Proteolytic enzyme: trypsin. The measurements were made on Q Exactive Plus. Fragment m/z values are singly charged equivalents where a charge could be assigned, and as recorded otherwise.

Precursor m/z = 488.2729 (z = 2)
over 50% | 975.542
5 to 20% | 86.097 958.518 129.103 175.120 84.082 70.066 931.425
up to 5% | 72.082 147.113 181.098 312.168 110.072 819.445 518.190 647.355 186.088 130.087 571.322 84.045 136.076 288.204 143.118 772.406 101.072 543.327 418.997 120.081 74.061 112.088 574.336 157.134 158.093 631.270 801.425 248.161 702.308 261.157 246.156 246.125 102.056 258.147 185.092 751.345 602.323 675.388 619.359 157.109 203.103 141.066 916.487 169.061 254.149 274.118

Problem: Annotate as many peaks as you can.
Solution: 70.066 = immonium P, 74.061 = immonium T, 84.045 = immonium E-18, 86.097 = immonium L/I, 102.056 = immonium E, 112.088 = immonium R-17, 120.081 = immonium F, 157.109 = y1-18, 158.093 = y1-17, 175.120 = y1, 312.168 = y3-17, 543.327 = y5, 619.359 = a5, 647.355 = b5, 801.425 = b7, 819.445 = y7, 975.542 = precursor

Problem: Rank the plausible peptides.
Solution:
1) RFETLPGR, near certain, 99%

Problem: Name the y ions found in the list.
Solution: y1, y5 and y7.

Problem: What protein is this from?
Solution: Aminodeoxychorismate synthase component 1 (pabB, A0A7H8UKS6), residues 106 to 113.

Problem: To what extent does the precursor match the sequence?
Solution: Error in ppm: +1.5 (calculated m/z 488.2722).

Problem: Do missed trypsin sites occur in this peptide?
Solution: The sequence shows 1: after R1.